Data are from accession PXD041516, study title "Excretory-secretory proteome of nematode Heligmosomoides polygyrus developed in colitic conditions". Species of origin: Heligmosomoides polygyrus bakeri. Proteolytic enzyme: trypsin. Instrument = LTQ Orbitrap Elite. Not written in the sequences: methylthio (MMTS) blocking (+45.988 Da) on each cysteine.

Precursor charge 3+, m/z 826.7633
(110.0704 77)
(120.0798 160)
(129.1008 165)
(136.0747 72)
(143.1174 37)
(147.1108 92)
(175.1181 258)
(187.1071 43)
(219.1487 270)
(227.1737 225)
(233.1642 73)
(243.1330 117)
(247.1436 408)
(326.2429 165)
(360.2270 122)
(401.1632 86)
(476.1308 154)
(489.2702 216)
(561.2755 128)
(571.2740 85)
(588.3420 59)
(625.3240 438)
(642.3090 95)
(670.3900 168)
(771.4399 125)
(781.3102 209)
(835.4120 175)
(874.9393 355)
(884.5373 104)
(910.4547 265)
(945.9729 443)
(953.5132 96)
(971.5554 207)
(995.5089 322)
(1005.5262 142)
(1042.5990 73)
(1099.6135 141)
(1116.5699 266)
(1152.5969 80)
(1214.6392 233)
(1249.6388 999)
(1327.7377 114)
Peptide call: VFLEVAAGIDDVPFGISSEDAAKK, probability 0.90
Monoisotopic mass: 2477.2690 Da; Mass error: -0.4 ppm; Intensity explained: 64%; Cleavages seen: 11 of 23; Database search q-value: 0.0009; Protein match: protein disulfide-isomerase (HPBE_LOCUS6202, A0A183FHF8); Residues: 207-230; Taxon: Heligmosomoides polygyrus; Measured neutral mass: 2477.268 Da
Peak labels: 147.1108 = y1 | 835.4120 = y8 | 1005.5262 = y10 | 1152.5969 = y11 | 1249.6388 = y12 | 625.3240 = y12^2 | 874.9393 = y17^2 | 910.4547 = y18^2 | 945.9729 = y19^2 | 995.5089 = y20^2 | 1116.5699 = y22^2 | 247.1436 = b2 | 360.2270 = b3 | 489.2702 = b4 | 588.3420 = b5 | 129.1008 = y1-18 | 219.1487 = a2 | 243.1330 = internal LE | 401.1632 = internal GIDD | 120.0798 = immonium F